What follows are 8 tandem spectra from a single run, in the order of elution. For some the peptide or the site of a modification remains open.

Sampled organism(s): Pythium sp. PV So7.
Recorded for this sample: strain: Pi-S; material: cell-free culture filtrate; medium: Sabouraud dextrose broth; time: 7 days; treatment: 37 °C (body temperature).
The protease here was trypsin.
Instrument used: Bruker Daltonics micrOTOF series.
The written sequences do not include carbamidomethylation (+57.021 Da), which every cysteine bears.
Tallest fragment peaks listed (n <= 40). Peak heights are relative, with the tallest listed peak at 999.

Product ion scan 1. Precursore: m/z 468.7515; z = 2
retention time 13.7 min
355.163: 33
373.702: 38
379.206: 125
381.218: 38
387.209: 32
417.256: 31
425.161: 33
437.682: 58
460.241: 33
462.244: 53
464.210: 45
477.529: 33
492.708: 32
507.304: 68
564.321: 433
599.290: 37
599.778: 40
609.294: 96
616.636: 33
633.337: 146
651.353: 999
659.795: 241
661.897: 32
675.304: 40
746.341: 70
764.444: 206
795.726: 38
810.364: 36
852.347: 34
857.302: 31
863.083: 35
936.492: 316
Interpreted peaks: 379.206 -> y3 +FGR | 507.304 -> y4 +K | 564.321 -> y5 +G | 651.353 -> y6 +S | 764.444 -> y7 +L | 633.337 -> y6-H2O | 355.163 -> b4-H2O
Top candidate: GDLSGKFGR (0.95)

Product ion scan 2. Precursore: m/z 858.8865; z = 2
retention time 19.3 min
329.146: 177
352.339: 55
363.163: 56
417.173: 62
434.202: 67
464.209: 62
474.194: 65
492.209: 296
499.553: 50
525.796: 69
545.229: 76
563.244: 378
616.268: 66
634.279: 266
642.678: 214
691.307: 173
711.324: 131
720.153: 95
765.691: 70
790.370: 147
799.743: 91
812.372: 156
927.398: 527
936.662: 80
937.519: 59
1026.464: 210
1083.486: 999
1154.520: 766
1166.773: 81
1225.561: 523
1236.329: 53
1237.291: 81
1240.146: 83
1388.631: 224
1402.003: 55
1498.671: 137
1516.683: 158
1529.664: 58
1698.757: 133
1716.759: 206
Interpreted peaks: nothing assigned
Top candidate: unknown

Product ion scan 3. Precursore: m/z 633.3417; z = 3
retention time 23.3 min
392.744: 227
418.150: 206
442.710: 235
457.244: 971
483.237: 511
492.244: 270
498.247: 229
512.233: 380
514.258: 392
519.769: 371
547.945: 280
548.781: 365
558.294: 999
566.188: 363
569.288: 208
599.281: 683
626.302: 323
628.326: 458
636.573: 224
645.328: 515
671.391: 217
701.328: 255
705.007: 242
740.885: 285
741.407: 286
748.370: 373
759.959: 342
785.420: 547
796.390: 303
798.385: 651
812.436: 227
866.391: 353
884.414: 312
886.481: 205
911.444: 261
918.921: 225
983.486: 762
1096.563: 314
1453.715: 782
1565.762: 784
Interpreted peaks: 457.244 -> y4 | 558.294 -> y5 +T | 671.391 -> y6 +I | 785.420 -> y7 +N | 886.481 -> y8 +T | 628.326 -> b7 | 741.407 -> b8 +I | 812.436 -> b9 +A
Top candidate: ATDGGLIIAEATNITPQGR (0.90)

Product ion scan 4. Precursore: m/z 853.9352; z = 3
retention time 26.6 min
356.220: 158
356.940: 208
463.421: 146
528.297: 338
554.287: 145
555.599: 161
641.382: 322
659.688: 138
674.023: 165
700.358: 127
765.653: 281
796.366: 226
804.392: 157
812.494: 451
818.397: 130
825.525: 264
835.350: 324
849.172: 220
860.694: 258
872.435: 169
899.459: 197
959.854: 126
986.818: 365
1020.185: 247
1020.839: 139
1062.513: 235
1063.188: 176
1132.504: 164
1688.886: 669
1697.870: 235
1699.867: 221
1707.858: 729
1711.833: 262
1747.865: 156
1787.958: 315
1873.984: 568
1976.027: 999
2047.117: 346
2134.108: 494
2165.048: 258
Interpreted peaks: nothing assigned
Top candidate: not identified

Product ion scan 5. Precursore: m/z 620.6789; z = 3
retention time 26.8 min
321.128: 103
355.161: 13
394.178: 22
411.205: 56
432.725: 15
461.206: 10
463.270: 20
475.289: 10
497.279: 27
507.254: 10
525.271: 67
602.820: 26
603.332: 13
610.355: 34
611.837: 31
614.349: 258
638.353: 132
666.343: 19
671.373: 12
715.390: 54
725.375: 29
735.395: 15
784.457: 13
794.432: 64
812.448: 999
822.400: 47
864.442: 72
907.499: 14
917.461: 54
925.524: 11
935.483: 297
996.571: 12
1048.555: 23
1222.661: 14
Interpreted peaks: nothing assigned
Top candidate: unidentified

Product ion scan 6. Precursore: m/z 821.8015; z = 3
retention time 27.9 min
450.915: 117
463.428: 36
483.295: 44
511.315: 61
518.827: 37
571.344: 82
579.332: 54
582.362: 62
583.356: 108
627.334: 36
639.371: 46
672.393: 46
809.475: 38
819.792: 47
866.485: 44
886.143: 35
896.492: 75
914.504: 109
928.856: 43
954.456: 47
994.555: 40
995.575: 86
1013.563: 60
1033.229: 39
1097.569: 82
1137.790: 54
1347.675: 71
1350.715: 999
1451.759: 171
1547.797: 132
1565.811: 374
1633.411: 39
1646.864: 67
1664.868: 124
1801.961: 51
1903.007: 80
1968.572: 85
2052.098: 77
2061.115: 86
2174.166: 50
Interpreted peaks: nothing assigned
Top candidate: unidentified

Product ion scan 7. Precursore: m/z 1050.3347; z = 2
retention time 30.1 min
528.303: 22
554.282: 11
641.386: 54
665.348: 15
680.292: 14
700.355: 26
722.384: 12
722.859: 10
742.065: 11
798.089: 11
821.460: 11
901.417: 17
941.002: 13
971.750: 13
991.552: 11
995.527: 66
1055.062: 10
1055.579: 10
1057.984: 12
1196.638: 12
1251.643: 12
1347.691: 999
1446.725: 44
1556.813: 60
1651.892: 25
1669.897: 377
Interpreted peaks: nothing assigned
Top candidate: unknown

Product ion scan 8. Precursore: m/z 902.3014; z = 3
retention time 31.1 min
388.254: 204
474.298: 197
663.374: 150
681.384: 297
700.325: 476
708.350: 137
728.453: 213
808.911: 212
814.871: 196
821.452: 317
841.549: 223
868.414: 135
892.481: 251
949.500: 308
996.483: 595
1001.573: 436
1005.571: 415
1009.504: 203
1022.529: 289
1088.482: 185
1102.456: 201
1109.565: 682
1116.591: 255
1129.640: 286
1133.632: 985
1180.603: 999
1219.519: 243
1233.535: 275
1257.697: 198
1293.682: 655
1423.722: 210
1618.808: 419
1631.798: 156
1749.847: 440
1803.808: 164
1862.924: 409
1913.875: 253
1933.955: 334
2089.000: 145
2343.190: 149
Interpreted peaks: nothing assigned
Top candidate: unassigned